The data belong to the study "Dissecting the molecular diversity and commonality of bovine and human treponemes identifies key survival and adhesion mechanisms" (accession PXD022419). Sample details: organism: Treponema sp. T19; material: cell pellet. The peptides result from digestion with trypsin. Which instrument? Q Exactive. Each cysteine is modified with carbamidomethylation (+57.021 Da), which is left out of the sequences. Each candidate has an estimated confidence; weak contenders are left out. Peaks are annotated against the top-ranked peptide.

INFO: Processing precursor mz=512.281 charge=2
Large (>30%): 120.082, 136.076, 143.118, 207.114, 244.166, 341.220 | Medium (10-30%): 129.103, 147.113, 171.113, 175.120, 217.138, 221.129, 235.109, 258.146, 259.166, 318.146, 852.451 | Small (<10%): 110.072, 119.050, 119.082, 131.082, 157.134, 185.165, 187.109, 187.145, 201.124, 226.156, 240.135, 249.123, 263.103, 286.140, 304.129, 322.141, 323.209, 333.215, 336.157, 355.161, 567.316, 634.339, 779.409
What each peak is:
147.113,y1
244.166,y2
341.220,y3
235.109,b2
336.157,b3
129.103,y1-18
226.156,y2-18
323.209,y3-18
318.146,b3-18
207.114,a2
201.124,int SI
221.129,int TF-28
249.123,int TF
120.082,imm(F)
136.076,imm(Y)
Candidate peptides:
  YATFSIPPK | 0.99
Chemical formula: C50H74N10O13 | Calculated mass: 1022.5437 Da | Explained intensity: 66% | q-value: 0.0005 | Protein: Alcohol dehydrogenase iron-type/glycerol dehydrogenase GldA domain-containing protein (HMPREF9195_01532, A0AA87TG55)
Looks chimeric with: AVDGISFSVK, 2+, precursor 511.78. Ions: b2 171.113, b3 286.140, y3 333.215, y5 567.316, y8 852.451